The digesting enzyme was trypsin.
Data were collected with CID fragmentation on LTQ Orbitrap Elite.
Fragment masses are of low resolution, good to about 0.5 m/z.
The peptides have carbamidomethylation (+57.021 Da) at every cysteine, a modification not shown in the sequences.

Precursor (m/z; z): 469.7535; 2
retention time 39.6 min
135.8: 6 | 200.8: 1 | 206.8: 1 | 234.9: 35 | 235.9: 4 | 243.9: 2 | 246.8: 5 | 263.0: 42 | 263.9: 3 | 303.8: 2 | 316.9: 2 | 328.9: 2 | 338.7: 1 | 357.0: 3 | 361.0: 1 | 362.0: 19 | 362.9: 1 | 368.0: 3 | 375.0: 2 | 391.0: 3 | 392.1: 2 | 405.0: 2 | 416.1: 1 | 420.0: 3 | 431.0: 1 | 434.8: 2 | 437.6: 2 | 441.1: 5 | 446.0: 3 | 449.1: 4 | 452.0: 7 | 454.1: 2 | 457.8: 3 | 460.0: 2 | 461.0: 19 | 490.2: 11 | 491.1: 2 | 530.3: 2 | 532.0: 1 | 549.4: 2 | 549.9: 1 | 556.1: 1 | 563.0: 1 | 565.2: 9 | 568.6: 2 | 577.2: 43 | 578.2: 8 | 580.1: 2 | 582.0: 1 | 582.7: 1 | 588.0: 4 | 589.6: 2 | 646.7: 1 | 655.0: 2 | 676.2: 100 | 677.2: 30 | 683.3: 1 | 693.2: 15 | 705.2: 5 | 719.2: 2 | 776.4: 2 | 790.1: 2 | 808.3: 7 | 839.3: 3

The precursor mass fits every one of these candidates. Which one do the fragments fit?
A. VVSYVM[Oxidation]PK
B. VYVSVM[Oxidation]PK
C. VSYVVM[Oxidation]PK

Choose B, VYVSVM[Oxidation]PK. Matched b and y ions stand at 6 for A, 11 for B and 7 for C.

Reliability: 99%
Labelled peaks: 135.8 (immonium Y); 234.9 (a2); 263.0 (b2); 362.0 (b3); 362.9 (b3 M+1); 391.0 (y3); 420.0 (y7++); 449.1 (b4); 490.2 (y4); 491.1 (y4 M+1); 577.2 (y5); 578.2 (y5 M+1); 676.2 (y6); 839.3 (y7)